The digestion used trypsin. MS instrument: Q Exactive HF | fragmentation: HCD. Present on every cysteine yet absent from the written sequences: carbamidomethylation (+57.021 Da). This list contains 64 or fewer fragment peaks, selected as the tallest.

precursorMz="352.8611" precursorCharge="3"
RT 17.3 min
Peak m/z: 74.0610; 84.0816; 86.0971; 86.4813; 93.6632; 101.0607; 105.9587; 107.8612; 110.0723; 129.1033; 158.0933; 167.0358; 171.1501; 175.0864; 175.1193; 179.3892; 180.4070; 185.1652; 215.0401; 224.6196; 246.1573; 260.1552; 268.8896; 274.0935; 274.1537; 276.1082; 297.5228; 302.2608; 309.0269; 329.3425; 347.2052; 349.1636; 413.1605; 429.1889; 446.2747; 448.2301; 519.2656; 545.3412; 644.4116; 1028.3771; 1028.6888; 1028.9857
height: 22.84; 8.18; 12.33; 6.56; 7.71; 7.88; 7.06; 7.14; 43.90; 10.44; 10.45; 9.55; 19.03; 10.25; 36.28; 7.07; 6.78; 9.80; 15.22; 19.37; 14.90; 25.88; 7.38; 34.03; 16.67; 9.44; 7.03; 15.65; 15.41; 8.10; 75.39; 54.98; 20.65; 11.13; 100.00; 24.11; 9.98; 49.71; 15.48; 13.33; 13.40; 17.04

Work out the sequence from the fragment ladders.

From precursor m/z 352.8611 and charge 3+, the neutral mass comes to 1055.561 Da.

The y ions, taken from the C-terminus, build up from water plus a proton (19.018):
y1 175.1193: +156.1015 = R
y2 246.1573: +71.0380 = A
y3 347.2052: +101.0479 = T
y4 446.2747: +99.0695 = V
y5 545.3412: +99.0665 = V
y6 644.4116: +99.0704 = V
Beyond the last y ion, up to the whole peptide (MH+): 412.16 = a gap of unknown composition

These steps get as far as (412.16 Da)VVVTAR, leaving the gaps open.

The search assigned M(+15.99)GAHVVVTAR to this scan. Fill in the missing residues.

412.16 = M(+15.99)GAH (calculated 412.153)
Whole peptide: calculated 1055.555 Da, measured 1055.561.

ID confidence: very strong, 99%
Peak identities:
y4: 446.2747
y3: 347.2052
b4-CH4SO: 349.1636
y5: 545.3412
imm(H): 110.0723
y1: 175.1193
b5-CH4SO: 448.2301
imm(T): 74.0610
b4: 413.1605
y6: 644.4116
y2: 246.1573
y1-NH3: 158.0933